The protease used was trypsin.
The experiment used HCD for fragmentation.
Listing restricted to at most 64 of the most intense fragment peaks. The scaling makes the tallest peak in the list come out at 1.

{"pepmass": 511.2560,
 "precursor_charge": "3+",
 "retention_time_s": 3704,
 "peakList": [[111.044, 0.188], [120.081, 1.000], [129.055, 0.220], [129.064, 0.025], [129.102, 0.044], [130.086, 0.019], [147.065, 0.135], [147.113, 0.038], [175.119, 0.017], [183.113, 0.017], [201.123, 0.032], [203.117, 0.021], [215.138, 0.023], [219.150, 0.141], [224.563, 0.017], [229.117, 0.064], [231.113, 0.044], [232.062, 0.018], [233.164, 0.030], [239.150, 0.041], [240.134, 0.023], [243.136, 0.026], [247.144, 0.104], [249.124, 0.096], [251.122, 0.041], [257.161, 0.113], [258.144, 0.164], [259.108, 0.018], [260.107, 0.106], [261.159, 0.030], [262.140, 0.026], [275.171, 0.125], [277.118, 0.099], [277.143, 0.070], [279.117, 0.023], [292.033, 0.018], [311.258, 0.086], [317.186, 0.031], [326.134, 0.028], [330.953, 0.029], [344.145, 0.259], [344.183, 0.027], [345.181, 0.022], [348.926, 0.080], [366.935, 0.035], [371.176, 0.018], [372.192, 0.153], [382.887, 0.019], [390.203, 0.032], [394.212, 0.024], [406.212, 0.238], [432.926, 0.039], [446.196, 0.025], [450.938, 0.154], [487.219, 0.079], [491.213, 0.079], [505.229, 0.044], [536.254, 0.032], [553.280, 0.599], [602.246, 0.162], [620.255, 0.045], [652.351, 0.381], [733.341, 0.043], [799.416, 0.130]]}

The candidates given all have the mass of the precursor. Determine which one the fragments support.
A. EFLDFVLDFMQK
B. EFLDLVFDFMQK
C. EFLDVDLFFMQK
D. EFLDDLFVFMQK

D
The b and y ions that match come to 8 for A, 8 for B, 8 for C and 12 for D.

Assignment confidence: very strong, 99%
Matched peaks: {"120.081": "immonium F", "129.102": "y1-18", "130.086": "y1-17", "147.113": "y1", "201.123": "LD-28 internal", "219.150": "FV-28 internal", "229.117": "LD internal", "233.164": "FL-28 internal", "247.144": "FV internal", "249.124": "a2", "251.122": "FM-28 internal", "257.161": "y2-18", "258.144": "y2-17", "259.108": "b2-18", "260.107": "MQ internal", "261.159": "FL internal", "275.171": "y2", "277.118": "b2", "277.143": "y4(2+)", "279.117": "FM internal", "344.145": "LDD internal", "372.192": "b3-18", "390.203": "b3", "394.212": "FVF internal", "406.212": "y3", "487.219": "b4-18", "491.213": "FLDD internal", "505.229": "b4", "536.254": "y4-17", "553.280": "y4", "602.246": "b5-18", "620.255": "b5", "652.351": "y5", "733.341": "b6", "799.416": "y6"}